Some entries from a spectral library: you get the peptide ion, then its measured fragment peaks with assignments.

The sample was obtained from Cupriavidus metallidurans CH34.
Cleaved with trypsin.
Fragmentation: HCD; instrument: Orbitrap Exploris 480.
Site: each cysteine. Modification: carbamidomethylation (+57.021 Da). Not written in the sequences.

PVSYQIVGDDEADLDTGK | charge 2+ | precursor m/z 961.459
169.133 100 a2
175.119 50
197.128 70 b2
199.107 21
204.133 22 y2
230.079 33
266.151 25 b3-H2O
284.123 23
284.161 68 b3
292.129 30 internal YQ
305.182 41 y3
379.162 58 internal SYQ
420.211 55 y4
447.226 29 b4
460.313 29
518.289 46
533.294 42 y5
575.281 47 b5
648.320 21 y6
660.370 28 a6
688.367 41 b6
697.841 21
702.249 21
719.358 26 y7
745.435 50
788.453 23
848.432 41
898.471 29
917.495 22
963.437 24
1086.487 22
1135.475 71 y11
1174.572 43
1175.578 61
1189.569 34
1234.544 85 y12
1235.564 41
1347.626 55 y13
1360.662 46
1458.654 27 y14-NH3
Assignment confidence: 99%

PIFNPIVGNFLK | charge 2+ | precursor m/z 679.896
141.102 15
147.113 32 y1
155.082 8
157.134 12
167.081 7
169.097 13
173.129 11
175.119 8
183.149 100 a2
185.128 9
201.124 12
211.144 52 b2
226.118 8
228.134 9
243.143 7
246.181 8
251.150 9
354.177 11
358.213 11 b3
377.230 7
444.264 9 y8^2
472.258 13 b4
498.305 8
518.310 11
550.303 8
565.418 7
578.325 18 y5
615.309 14
628.330 7
677.404 16 y6
871.480 19
887.538 42 y8
896.486 7
1000.438 9
1001.584 8 y9
1002.577 9
1018.553 7
1099.607 7 b10
1117.619 7
1148.634 19 y10
Assignment confidence: 99%

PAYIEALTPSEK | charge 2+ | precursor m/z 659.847
141.102 34 a2
143.118 18
147.113 27 y1
158.092 11
169.097 62 b2
175.120 30
185.092 13
185.128 8
186.087 11
187.144 9
197.128 15
215.139 31
219.113 9
232.140 29
234.145 9
235.107 100
243.134 16
244.093 8
248.159 9
249.158 10
263.102 38
332.161 30 b3
354.214 12
371.240 20
460.241 41 y4
500.281 20
561.286 19 y5
629.321 28
742.409 14
745.402 14 y7
774.467 8
823.384 8
840.434 10
856.452 31 y8-H2O
874.442 15 y8
875.498 12
927.489 13
984.505 43
987.535 13 y9
1055.547 27
Assignment confidence: 99%